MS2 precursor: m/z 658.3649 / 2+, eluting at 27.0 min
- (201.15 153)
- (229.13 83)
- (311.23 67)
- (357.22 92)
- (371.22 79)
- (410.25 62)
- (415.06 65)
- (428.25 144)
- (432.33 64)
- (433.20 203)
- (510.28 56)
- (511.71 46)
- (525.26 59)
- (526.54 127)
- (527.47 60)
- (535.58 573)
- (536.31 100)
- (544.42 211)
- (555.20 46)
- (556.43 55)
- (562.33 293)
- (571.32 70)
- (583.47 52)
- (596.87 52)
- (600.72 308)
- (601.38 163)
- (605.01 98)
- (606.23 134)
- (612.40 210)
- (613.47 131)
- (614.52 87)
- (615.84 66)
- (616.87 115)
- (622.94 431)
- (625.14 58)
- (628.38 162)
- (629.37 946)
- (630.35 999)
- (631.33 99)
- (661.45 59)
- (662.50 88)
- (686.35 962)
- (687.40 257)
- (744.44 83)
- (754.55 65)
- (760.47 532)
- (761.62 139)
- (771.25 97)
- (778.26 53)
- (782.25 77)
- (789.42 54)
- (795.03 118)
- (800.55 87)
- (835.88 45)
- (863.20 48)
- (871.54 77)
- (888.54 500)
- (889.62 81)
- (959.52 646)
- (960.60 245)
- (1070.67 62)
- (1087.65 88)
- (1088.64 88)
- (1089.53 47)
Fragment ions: 201.15: a(2) | 229.13: b(2) | 357.22: b(3) | 410.25: b(4)-H2O | 428.25: b(4) | 433.20: y(4) | 544.42: y(10)++ | 556.43: b(5) | 562.33: y(5) | 600.72: y(11)++ | 661.45: y(6) | 754.55: b(7) | 760.47: y(7) | 761.62: y(7) M+1 | 871.54: y(8)-NH3 | 888.54: y(8) | 889.62: y(8) M+1 | 959.52: y(9) | 960.60: y(9) M+1 | 1070.67: y(10)-NH3 | 1087.65: y(10)
Ranking:
  DLQAQVVESAKK (confidence 99%)
Mods: none; Chemical formula: C56H98N16O20; Share of listed intensity explained: 36%; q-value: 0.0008; Protein: Immunoglobulin G-binding protein G (spg, P06654); Residues: 139-150; Measured neutral mass: 1314.715 Da; Order taken from the database: S9-K12

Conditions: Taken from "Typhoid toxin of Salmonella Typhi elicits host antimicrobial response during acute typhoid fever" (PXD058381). The biological source of the sample is Homo sapiens. For digestion, trypsin was used. The mass spectrometer used was LTQ Orbitrap Elite, with CID as the fragmentation method. MS2 resolution: low (0.5 m/z tolerance).